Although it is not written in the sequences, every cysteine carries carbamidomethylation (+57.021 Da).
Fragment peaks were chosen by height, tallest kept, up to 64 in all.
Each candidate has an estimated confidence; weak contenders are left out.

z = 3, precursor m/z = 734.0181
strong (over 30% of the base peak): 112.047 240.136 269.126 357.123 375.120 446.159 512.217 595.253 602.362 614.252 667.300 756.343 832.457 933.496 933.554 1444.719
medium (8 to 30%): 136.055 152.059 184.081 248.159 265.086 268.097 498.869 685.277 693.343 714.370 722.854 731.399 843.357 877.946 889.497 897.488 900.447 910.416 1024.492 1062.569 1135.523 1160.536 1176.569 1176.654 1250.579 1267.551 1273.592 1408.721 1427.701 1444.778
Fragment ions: 240.136 (internal APA), 248.159 (y2), 269.126 (internal PGN), 375.120 (b4), 446.159 (b5), 512.217 (internal PGNNE), 602.362 (y6), 614.252 (b7), 685.277 (b8), 714.370 (y7-NH3), 722.854 (y14^2+), 731.399 (y7), 832.457 (y8), 877.946 (y18^2+), 910.416 (b11), 933.496 (y9), 1176.569 (y11), 1267.551 (b14), 1273.592 (y12-NH3), 1427.701 (y14-NH3), 1444.719 (y14)
Best candidate: N(deam)SGDAPAAAPGNNETTEPVGTTK
ID confidence: 90%
Other contenders: none found
PTMs: deamidation on N1
Theoretical neutral mass: 2198.9927 Da
Error: +18.0 ppm
Cleavages seen: 12 of 22
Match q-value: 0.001
From protein: Intermembrane phospholipid transport system binding protein MlaD (mlaD, P64605)
Observed mass: 2199.032 Da

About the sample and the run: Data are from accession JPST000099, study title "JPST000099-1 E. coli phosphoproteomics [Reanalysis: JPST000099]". The biological source of the sample is Escherichia coli. Sample details: extract: phosphopeptide enrichment. Enzyme: trypsin. The data come from TripleTOF 5600.